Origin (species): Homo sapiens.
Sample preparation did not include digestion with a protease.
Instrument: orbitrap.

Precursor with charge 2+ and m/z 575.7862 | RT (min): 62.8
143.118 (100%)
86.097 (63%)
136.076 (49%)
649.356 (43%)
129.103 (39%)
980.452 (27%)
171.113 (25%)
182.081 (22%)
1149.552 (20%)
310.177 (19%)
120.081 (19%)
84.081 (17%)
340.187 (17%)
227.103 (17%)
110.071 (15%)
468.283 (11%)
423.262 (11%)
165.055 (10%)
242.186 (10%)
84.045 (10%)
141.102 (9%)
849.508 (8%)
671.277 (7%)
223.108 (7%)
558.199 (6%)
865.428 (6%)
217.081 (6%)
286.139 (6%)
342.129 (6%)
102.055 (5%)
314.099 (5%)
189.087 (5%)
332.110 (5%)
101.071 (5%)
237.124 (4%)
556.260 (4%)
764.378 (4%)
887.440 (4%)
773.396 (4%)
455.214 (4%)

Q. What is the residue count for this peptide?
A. Residue count: 10.

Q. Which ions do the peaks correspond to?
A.
- y1, 182.081
- y2, 310.177
- y3, 423.262
- y5, 649.356
- y6, 764.378
- y7, 865.428
- y8, 980.452
- b2, 171.113
- b3, 286.139
- a2, 143.118
- internal DT-CO, 189.087
- internal DT, 217.081
- internal PE, 227.103
- internal LK, 242.186
- internal DTD-H2O, 314.099
- internal DTD, 332.110
- internal PEL, 340.187
- internal DPE, 342.129
- internal DPEL, 455.214
- internal PELK, 468.283
- imm. E-H2O, 84.045
- imm. K-NH3, 84.081
- imm. L/I, 86.097
- imm. E, 102.055
- imm. Y, 136.076

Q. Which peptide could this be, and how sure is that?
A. GIDTDPELKY (very high)

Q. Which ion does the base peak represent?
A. m/z 143.118: a2, the first 2 residues (GI), charge 1+, minus CO.